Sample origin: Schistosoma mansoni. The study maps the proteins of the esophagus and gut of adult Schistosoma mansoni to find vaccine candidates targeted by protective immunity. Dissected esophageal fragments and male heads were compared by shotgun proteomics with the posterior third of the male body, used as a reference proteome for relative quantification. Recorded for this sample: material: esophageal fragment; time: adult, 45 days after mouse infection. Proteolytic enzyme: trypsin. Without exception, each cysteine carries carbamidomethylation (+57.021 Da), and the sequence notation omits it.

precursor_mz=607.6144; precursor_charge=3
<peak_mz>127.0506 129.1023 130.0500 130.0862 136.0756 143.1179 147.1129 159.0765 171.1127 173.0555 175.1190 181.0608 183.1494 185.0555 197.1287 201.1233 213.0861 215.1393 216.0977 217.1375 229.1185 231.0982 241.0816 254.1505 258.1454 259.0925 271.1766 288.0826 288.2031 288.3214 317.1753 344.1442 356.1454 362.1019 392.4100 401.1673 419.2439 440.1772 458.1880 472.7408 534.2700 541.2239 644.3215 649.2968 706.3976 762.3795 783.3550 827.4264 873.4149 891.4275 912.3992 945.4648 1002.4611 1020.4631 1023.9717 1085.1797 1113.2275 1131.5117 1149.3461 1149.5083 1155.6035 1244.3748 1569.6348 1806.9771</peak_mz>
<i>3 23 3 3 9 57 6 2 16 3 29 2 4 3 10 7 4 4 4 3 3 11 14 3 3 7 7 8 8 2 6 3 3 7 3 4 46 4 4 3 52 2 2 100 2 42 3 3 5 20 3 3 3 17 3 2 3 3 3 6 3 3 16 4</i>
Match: GLGDDLTEEEIDDMIR
Confidence: 99%
Elemental formula: C74H121N19O32S
Monoisotopic mass: 1819.8146 Da
Precursor error: +3.7 ppm
Explained intensity: 78%
Bond coverage: 11 of 15
Precursor neutral mass: 1819.821 Da
Order taken from the database: G1-L2, G3-D5, L6-T7
Explained peaks: 175.1190 -> y1, 288.2031 -> y2, 419.2439 -> y3, 534.2700 -> y4, 649.2968 -> y5, 762.3795 -> y6, 891.4275 -> y7, 1020.4631 -> y8, 1149.5083 -> y9, 171.1127 -> b2, 458.1880 -> b5, 271.1766 -> y2-NH3, 873.4149 -> y7-H2O, 1002.4611 -> y8-H2O, 440.1772 -> b5-H2O, 783.3550 -> b8-H2O, 912.3992 -> b9-H2O, 143.1179 -> a2, 173.0555 -> internal-GD, 197.1287 -> internal-LT-H2O, 201.1233 -> internal-DL-CO, 213.0861 -> internal-TE-H2O, 215.1393 -> internal-LT, 229.1185 -> internal-DL, 231.0982 -> internal-TE, 241.0816 -> internal-EE-H2O, 259.0925 -> internal-EE, 288.0826 -> internal-GDD, 344.1442 -> internal-DDL, 362.1019 -> internal-DDM, 401.1673 -> internal-LGDD